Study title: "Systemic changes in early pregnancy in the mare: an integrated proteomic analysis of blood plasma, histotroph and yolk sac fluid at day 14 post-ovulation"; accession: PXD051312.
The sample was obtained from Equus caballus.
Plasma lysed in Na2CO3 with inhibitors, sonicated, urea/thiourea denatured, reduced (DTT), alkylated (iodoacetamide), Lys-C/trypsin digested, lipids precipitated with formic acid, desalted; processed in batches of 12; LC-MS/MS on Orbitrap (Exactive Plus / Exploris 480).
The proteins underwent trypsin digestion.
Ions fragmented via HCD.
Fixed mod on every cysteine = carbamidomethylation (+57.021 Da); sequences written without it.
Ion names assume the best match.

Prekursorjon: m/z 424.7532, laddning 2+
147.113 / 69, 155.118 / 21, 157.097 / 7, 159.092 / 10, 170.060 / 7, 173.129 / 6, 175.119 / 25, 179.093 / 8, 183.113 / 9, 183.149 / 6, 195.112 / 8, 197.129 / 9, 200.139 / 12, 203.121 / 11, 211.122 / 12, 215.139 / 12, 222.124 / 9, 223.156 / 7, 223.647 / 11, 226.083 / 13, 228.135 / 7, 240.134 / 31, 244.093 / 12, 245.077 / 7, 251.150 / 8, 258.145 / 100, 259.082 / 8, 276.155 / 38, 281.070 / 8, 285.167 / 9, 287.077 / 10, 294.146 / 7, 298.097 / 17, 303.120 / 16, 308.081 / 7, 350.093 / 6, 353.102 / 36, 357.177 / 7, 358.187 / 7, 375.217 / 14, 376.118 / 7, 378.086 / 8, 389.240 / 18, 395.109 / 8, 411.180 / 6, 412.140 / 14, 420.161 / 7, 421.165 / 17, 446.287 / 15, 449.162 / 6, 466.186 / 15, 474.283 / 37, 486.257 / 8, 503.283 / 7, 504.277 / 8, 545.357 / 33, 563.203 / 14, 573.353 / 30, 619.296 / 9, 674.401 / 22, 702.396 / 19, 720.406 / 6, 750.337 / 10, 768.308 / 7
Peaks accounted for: 147.113: y(1)+, 211.122: b(2)-NH3+, 258.145: y(2)-H2O+, 276.155: y(2)+, 358.187: b(3)-NH3+, 375.217: b(3)+, 389.240: y(6)++, 446.287: a(4)+, 474.283: b(4)+, 545.357: a(5)+, 573.353: b(5)+, 674.401: a(6)+, 702.396: b(6)+
Suggested sequence: ARFVVEK (prob. 95%)
Elemental formula: C39H65N11O10 | Theoretical neutral mass: 847.4916 Da | Bonds covered: 5 of 6 | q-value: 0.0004 | Organism: Equus caballus | Measured neutral mass: 847.492 Da